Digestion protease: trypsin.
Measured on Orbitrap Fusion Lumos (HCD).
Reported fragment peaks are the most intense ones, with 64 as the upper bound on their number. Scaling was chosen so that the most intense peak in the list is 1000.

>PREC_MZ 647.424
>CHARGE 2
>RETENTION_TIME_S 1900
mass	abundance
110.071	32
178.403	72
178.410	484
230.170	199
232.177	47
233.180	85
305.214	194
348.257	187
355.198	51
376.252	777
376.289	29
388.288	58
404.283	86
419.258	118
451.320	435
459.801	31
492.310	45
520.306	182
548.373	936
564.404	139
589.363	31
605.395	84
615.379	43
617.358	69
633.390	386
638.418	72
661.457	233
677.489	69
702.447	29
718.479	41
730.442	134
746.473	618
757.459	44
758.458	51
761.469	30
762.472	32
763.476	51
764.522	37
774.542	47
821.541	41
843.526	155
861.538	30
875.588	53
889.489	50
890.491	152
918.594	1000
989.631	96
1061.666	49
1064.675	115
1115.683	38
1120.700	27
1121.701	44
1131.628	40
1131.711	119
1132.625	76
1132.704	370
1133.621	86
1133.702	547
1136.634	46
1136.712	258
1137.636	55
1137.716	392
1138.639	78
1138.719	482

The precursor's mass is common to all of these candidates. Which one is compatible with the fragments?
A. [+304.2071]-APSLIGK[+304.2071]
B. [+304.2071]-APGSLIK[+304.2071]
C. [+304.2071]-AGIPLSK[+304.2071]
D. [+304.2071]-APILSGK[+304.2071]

B; [+304.2071]-APGSLIK[+304.2071]. How many b and y ions does each candidate match? 6 for A, 11 for B, 5 for C and 6 for D.

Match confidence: 0.99
Fragment assignments:
ion	m/z
tag ion	305.214
a1	348.257
internal-PGSL	355.198
b1	376.252
y1	451.320
y6++	459.801
y2	564.404
a4	589.363
b4	617.358
prec-H2O++	638.418
y3	677.489
a5	702.447
b5	730.442
y4	764.522
y5	821.541
b6	843.526
y6	918.594